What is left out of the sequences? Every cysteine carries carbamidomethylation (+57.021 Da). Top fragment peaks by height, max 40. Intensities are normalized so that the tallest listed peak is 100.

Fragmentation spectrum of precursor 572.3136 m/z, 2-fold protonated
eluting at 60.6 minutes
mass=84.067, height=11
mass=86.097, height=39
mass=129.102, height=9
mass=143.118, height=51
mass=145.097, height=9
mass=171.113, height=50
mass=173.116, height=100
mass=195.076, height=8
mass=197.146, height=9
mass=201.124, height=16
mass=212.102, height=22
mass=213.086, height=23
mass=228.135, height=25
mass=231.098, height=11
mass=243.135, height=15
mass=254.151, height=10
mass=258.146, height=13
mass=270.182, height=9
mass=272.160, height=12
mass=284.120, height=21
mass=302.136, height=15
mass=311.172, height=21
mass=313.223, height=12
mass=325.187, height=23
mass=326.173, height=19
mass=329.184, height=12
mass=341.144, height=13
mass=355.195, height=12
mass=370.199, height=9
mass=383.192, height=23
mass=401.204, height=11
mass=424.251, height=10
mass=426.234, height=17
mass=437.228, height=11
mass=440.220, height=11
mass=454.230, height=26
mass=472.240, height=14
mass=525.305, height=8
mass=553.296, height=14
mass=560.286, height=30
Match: TVGLNVPNMAK [probable, 90%]
Mass error: +0.8 ppm; Intensity explained: 14%; Backbone bonds with an ion: 3 of 10; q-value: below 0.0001; Protein match: Phosphopentomutase (deoB, Q04L81); Position in protein: 45-55; Measured neutral mass: 1142.613 Da
Peak assignments:
immonium L/I 86.097
y1-H2O 129.102
b2 201.124
b3 258.146
y5 560.286

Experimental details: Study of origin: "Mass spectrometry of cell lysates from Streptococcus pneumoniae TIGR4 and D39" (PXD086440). Organisms in this study: Streptococcus pneumoniae TIGR4 and Streptococcus pneumoniae D39. Recorded for this sample: strain: TIGR4; genotype: wild type; material: cell lysate; extract: size-exclusion fractions 4-5, >10 kDa, SDS-PAGE band. Peptides were produced with trypsin as the protease. Instrument | Q Exactive HF.